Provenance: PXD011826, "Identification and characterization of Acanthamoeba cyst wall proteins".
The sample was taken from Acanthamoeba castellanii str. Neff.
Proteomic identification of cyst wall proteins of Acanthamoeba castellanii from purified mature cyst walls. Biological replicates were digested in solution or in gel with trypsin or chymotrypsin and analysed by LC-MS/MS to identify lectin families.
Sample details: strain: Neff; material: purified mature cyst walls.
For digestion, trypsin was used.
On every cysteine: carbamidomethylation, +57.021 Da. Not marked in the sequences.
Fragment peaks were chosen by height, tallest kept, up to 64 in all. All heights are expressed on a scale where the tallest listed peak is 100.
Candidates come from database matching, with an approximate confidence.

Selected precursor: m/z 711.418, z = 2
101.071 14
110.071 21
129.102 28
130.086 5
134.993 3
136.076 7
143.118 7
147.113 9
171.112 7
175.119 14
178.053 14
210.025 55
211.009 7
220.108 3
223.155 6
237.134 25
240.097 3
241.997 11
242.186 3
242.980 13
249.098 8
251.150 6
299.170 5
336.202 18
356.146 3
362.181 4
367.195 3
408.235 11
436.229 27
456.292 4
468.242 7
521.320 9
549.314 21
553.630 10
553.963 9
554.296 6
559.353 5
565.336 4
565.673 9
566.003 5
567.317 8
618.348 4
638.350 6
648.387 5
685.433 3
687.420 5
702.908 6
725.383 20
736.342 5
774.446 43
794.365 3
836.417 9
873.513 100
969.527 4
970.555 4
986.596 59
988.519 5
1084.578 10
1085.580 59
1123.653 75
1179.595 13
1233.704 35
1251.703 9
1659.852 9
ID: AVQHIVSQSALIR
Confidence in the match: confident
Also possible: n/a
Mods: none
Elemental formula: C62H108N20O18
Monoisotopic mass: 1420.8150 Da
Intensity explained: 53%
Protein match: CBS domain containing protein (ACA1_015330, L8GGC6)
Measured neutral mass: 1420.821 Da
Marked peaks: y1 = 175.119; y5 = 559.353; y6 = 687.420; y7 = 774.446; y8 = 873.513; y9 = 986.596; y10 = 1123.653; y11 = 1251.703; b2 = 171.112; b3 = 299.170; b4 = 436.229; b5 = 549.314; b6 = 648.387; y11-H2O = 1233.704; a2 = 143.118; a4 = 408.235; a5 = 521.320; precursor-NH3^2 = 702.908; HI-CO internal = 223.155; HI internal = 251.150; Q immonium = 101.071; H immonium = 110.071